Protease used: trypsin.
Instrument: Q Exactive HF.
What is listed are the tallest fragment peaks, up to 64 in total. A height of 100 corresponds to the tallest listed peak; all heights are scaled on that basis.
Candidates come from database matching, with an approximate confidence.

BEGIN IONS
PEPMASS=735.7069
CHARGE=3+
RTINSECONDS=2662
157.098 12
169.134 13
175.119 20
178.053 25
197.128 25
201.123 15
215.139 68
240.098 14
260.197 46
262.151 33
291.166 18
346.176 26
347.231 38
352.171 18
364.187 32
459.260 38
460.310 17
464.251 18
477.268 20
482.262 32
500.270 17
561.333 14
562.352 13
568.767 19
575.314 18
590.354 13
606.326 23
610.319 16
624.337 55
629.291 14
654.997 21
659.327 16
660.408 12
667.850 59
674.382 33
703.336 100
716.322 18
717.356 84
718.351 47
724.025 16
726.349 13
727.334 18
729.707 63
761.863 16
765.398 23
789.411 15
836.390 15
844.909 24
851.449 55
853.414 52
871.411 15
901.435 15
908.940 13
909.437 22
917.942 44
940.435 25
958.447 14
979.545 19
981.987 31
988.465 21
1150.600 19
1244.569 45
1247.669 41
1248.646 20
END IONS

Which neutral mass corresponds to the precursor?
Neutral mass = 3 × (m/z − 1.00728) = 2204.099 Da.

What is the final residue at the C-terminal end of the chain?
Lysine [K].

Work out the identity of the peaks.
260.20 y2
347.23 y3
851.45 y7
979.55 y8
1150.60 y10
1247.67 y11
624.34 y11 2+
667.85 y12 2+
853.41 y15 2+
917.94 y16 2+
981.99 y17 2+
655.00 y17 3+
500.27 b4
871.41 b7
958.45 b8
659.33 y12-NH3 2+
844.91 y15-NH3 2+
908.94 y16-H2O 2+
909.44 y16-NH3 2+
482.26 b4-H2O
610.32 b5-H2O
940.44 b8-H2O
726.35 b13-H2O 2+
215.14 a2
729.71 parent-H2O 3+
201.12 int. SL

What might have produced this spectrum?
ELKEQQDSPGNKDFLQ(deam)SLK
Assignment confidence: fairly high